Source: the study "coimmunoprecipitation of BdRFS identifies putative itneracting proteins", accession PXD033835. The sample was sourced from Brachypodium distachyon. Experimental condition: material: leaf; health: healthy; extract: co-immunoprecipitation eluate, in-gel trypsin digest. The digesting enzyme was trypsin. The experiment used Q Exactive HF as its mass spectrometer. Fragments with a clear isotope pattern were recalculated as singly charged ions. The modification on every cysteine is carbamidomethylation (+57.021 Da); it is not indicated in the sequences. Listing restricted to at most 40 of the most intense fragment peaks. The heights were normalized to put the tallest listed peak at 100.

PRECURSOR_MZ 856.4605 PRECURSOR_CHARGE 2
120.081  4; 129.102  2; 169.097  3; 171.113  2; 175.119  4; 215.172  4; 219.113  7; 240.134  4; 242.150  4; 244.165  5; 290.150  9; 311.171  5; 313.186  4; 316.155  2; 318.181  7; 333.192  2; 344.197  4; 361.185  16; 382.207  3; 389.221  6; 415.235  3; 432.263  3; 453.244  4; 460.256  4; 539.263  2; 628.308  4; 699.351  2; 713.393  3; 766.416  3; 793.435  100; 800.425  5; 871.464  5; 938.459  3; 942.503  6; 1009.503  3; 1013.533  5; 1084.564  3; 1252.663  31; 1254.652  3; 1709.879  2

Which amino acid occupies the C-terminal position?
Lysine (K).

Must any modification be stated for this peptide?
No modification to report.

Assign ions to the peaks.
244.165 -> y2, 713.393 -> y9, 800.425 -> y10, 871.464 -> y11, 942.503 -> y12, 1013.533 -> y13, 1084.564 -> y14, 1252.663 -> y16, 219.113 -> b2, 318.181 -> b3, 389.221 -> b4, 460.256 -> b5, 129.102 -> y1-H2O, 432.263 -> a5, 240.134 -> int AAP, 242.150 -> int AVA, 311.171 -> int AAPA, 313.186 -> int AVAA, 382.207 -> int PAAAA, 453.244 -> int PAAAAA, 120.081 -> F immonium

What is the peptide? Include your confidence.
FAVAAPAAAAASGGAAAAAPK
Estimated confidence: very strong, 99%

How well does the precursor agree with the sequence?
Referenced to the computed m/z of 856.4599, the error is +0.7 ppm.

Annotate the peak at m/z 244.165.
At m/z 244.165: y2, corresponding to the last 2 residues (PK), charge 1+.

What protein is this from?
60S acidic ribosomal protein P0 (LOC104583534, I1I0P9), residues 278 to 298.